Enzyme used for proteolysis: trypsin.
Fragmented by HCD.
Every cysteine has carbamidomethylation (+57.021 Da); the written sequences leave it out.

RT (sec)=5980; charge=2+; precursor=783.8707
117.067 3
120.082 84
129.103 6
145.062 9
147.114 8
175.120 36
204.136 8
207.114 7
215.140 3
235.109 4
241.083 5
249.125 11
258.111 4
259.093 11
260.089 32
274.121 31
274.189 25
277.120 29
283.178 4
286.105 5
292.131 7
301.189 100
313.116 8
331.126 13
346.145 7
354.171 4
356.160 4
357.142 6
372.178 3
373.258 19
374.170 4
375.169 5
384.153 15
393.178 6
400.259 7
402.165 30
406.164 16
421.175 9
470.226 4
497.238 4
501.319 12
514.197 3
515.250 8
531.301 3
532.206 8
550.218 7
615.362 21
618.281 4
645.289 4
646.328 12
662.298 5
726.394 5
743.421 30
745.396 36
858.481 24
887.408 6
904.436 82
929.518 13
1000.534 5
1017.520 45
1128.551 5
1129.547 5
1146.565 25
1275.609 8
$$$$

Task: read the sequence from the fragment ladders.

In neutral form, the 2+ precursor at m/z 783.8707 has a mass of 1565.727 Da.

y series, read from the C-terminus, beginning at water plus a proton (19.018):
y1 175.120: +156.102 = R
y2 274.189: +99.069 = V
y3 373.258: +99.069 = V
y4 501.319: +128.061 = Q
y5 615.362: +114.043 = N
y7 904.436: +289.074 = possibly C(+57.02) + E (order not shown)
y8 1017.520: +113.084 = L/I
y9 1146.565: +129.045 = E
y10 1275.609: +129.044 = E
From the last y ion to the whole peptide (MH+): 291.13 = possibly Q + Y (order not shown)

b ladder, starting at 1.007 for a proton, read from the N-terminus:
b2 145.062: +144.055 = possibly G + S (order not shown)
b3 292.131: +147.069 = F
b4 421.175: +129.044 = E
b5 550.218: +129.043 = E

That gives {144.055}FEEL{289.074}NQVVR; these steps do not settle the rest. Any L could be I.

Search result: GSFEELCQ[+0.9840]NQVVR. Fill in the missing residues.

The gap of 144.055 is GS, calculated 144.053.
The gap of 289.074 is C[+57.0215]Q[+0.9840], calculated 289.073.
The whole peptide comes to 1565.714 Da, against 1565.727 measured.

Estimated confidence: near certain
Assigned peaks:
120.08 immonium F
904.44 y7
1017.52 y8
175.12 y1
274.12 b3-H2O
277.12 internal-FE
274.19 y2
1146.57 y9
615.36 y5
373.26 y3
406.16 internal-FEE
501.32 y4
249.13 internal-FE-CO
259.09 internal-EE
145.06 b2
421.18 b4
532.21 b5-H2O
1275.61 y10
292.13 b3
550.22 b5
207.11 internal-SF-CO
887.41 y7-NH3
393.18 a4
1129.55 y9-NH3
241.08 internal-EE-H2O
1128.55 y9-H2O
645.29 b6-H2O
235.11 internal-SF
354.17 internal-EEL-H2O
117.07 a2
372.18 internal-EEL